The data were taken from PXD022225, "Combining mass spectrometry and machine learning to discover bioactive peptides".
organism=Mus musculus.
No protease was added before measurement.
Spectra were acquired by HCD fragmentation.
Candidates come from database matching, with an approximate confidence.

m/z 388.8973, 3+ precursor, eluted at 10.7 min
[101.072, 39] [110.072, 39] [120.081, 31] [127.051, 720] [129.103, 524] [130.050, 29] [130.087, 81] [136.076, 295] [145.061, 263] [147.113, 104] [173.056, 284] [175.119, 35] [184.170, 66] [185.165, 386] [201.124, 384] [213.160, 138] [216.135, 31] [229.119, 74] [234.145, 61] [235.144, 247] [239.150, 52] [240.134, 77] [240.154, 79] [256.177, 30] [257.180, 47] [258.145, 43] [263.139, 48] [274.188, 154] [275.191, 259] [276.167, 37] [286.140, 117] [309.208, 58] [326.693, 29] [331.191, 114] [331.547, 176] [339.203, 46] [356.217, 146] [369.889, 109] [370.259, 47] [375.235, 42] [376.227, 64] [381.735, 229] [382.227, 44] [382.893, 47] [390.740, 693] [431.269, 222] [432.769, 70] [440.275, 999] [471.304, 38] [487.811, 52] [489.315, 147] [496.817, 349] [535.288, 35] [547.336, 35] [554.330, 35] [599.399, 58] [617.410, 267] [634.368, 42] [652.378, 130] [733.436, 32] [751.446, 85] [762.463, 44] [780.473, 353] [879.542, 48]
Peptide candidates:
1) GDIVYKRVSK - almost certain
Formula: C52H89N15O15 | Precursor error: +3.3 ppm | Matched intensity: 74% | Backbone bonds with an ion: 8 of 9 | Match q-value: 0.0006 | Organism: Mus musculus | Precursor neutral mass: 1163.670 Da | Order taken from the database: R7-V8
Fragment annotation: 129.103 y1-H2O, 130.087 y1-NH3, 136.076 imm Y, 145.061 a2, 147.113 y1, 173.056 b2, 185.165 internal IV-CO, 201.124 internal DI-CO, 213.160 internal IV, 216.135 y2-H2O, 229.119 internal DI, 234.145 y2, 235.144 internal VY-CO, 256.177 internal RV, 258.145 a3, 263.139 internal VY, 286.140 b3, 309.208 y5(2+), 331.547 y8(3+), 369.889 y9(3+), 381.735 y6-H2O(2+), 382.227 y6-NH3(2+), 382.893 prec-H2O(3+), 390.740 y6(2+), 431.269 y7-H2O(2+), 440.275 y7(2+), 471.304 y4-H2O, 487.811 y8-H2O(2+), 489.315 y4, 496.817 y8(2+), 547.336 internal VYKR, 554.330 y9(2+), 599.399 y5-H2O, 617.410 y5, 762.463 y6-H2O, 780.473 y6, 879.542 y7